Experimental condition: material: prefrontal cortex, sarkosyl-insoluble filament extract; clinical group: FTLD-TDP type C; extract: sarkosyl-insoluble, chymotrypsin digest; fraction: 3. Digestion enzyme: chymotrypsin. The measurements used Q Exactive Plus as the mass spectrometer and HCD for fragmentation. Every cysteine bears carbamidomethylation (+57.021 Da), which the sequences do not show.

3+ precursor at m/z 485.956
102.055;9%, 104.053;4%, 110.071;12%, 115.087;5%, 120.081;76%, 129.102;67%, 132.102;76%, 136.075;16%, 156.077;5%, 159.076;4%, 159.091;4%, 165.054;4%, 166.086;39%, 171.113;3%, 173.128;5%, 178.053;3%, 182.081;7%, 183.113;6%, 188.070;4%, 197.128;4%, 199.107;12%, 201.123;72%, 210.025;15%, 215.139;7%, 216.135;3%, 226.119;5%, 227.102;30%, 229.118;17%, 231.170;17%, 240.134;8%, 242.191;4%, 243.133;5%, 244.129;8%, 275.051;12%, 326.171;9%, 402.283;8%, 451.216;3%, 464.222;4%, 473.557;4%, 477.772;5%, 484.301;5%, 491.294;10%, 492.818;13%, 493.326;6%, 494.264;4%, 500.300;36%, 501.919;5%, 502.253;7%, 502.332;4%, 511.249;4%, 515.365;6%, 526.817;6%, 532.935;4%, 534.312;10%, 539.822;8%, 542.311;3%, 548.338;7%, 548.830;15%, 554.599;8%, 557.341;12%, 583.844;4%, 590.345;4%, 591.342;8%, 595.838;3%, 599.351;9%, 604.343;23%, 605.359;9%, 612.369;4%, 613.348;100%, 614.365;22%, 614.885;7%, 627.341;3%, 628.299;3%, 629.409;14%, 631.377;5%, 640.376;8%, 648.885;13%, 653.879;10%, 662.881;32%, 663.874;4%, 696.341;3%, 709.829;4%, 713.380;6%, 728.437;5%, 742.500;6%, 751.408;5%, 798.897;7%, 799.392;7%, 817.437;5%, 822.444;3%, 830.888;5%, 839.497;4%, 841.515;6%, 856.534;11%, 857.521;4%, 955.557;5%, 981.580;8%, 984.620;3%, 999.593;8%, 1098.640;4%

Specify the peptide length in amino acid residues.
Residue count: 13.

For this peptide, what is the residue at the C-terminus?
L/I (leucine or isoleucine).

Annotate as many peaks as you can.
y1 = 132.102, y2 = 231.170, b2 = 244.129, b6 = 728.437, b9 = 999.593, b9^2+ = 500.300, b10^2+ = 548.830, b11^2+ = 613.348, b12^2+ = 662.881, b2-H2O = 226.119, b2-NH3 = 227.102, b9-H2O = 981.580, b9-H2O^2+ = 491.294, b10-H2O^2+ = 539.822, b11-H2O^2+ = 604.343, b12-H2O^2+ = 653.879, a2 = 216.135, internal-PEV = 326.171, imm E = 102.055

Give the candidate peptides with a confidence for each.
KDRKTVLGTPEVL [very strong, 99%]